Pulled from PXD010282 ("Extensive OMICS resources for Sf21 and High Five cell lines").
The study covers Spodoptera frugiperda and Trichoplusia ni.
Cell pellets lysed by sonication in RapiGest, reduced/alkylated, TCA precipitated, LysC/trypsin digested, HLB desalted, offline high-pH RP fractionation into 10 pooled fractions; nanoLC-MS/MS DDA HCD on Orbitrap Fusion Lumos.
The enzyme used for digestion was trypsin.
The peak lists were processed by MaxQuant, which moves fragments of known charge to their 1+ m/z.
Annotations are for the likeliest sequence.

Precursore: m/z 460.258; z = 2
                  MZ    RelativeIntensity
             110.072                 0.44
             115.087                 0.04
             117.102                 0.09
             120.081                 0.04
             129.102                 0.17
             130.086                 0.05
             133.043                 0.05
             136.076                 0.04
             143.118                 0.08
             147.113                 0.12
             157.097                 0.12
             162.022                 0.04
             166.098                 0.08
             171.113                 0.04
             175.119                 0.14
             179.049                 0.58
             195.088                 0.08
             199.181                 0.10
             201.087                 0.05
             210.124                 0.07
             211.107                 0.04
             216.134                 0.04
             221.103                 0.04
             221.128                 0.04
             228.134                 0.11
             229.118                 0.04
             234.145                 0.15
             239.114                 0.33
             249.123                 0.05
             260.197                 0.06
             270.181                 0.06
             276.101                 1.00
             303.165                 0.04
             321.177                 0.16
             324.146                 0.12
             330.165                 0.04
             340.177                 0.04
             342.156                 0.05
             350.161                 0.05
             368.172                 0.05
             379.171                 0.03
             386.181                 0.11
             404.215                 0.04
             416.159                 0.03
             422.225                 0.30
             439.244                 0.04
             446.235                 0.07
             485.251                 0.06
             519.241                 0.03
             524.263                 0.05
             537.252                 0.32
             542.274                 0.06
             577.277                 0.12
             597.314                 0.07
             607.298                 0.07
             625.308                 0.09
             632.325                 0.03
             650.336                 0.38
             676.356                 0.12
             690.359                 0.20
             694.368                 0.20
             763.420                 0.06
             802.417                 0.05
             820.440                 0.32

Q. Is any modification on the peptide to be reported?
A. No modifications to list.

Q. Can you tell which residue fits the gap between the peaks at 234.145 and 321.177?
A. Gap 87.032: serine (S), residue mass 87.032.

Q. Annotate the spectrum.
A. {"147.11": "y1", "234.15": "y2", "321.18": "y3", "422.23": "y4", "537.25": "y5", "650.34": "y6", "763.42": "y7", "820.44": "y8", "157.10": "b2", "270.18": "b3", "130.09": "y1-NH3", "216.13": "y2-H2O", "303.17": "y3-H2O", "404.22": "y4-H2O", "519.24": "y5-H2O", "632.33": "y6-H2O", "129.10": "a2", "330.17": "IDT internal"}

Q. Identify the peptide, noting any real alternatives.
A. VGIIDTSSK (99%)

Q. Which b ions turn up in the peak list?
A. b2 and b3.

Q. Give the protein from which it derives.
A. SFRICE_001170 (SFRICE_001170, A0A2H1WS83, Spodoptera frugiperda), residues 598 to 606; the same sequence is also encoded elsewhere (other genes: 1).

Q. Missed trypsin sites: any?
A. Missed sites: 0.

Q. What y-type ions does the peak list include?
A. y1, y2, y3, y4, y5, y6, y7 and y8.